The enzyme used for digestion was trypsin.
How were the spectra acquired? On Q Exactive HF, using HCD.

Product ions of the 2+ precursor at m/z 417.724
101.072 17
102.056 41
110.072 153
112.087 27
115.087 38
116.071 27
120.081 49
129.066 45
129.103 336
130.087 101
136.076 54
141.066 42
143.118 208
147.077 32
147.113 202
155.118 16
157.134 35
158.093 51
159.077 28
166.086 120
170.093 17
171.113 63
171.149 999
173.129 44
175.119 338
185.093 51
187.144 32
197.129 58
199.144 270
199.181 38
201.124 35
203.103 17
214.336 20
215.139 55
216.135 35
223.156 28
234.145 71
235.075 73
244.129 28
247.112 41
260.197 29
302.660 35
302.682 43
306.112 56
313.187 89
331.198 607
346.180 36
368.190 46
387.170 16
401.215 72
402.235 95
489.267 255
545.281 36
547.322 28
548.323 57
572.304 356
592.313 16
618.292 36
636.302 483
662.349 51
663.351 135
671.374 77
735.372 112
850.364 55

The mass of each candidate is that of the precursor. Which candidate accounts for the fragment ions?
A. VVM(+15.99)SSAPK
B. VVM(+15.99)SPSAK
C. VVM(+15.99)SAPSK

C. The counts of b and y ions that match are 8 for A, 8 for B and 10 for C.

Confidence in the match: 99%
Fragment annotation: 129.103 -> y1-H2O, 130.087 -> y1-NH3, 141.066 -> internal SA-H2O, 147.113 -> y1, 159.077 -> internal SA, 171.149 -> a2, 185.093 -> internal PS, 199.144 -> b2, 216.135 -> y2-H2O, 234.145 -> y2, 235.075 -> internal M(+15.99)S, 247.112 -> internal VM(+15.99), 306.112 -> internal M(+15.99)SA, 313.187 -> y3-H2O, 331.198 -> y3, 346.180 -> b3, 368.190 -> y7^2+, 402.235 -> y4, 489.267 -> y5, 572.304 -> y6-CH4SO, 618.292 -> y6-H2O, 636.302 -> y6, 671.374 -> y7-CH4SO, 735.372 -> y7